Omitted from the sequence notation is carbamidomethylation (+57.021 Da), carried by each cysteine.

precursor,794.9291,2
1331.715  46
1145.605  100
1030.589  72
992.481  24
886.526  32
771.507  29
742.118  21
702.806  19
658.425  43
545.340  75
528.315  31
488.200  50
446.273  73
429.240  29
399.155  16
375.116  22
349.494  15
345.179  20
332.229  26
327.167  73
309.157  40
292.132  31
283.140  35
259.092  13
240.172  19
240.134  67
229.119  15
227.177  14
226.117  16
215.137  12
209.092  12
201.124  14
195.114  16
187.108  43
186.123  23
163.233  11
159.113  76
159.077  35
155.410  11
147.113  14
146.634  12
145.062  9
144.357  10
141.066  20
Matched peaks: 147.113: y1 +K, 332.229: y3 +GK, 446.273: y4 +N, 545.340: y5 +V, 658.425: y6 +I, 771.507: y7 +L, 886.526: y8 +D, 1030.589: y10 +GS, 1145.605: y11 +D, 1331.715: y13 +SV, 159.077: b2 +GT, 345.179: b4 +VS, 429.240: y4-NH3, 528.315: y5-NH3, 141.066: b2-H2O, 240.134: b3-H2O, 327.167: b4-H2O, 145.062: int GS, 159.113: int VS-CO, 186.123: int GK, 187.108: int VS, 201.124: int TV, 227.177: int LI, 229.119: int DL, 375.116: int DGSD
Likeliest peptide: GTVSVDGSDLIVNGKK (confidence 99%)
Modified residues: none | Formula: C67H117N19O25 | Calculated mass: 1587.8468 Da | Precursor mass error: -2.0 ppm | Bonds covered: 12 of 15 | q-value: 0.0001 | Organism: Madurella mycetomatis

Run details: The origin of the sample is Madurella mycetomatis. Experimental condition: strain: MM55; material: mycelia; treatment: iron limitation; time: 7 days; medium: iron-deplete yeast nitrogen base with glucose and glutamine, pH 6.5; extract: SDS lysate, FASP tryptic digest. Digestion: trypsin. MS/MS on Q Exactive, fragmentation by HCD.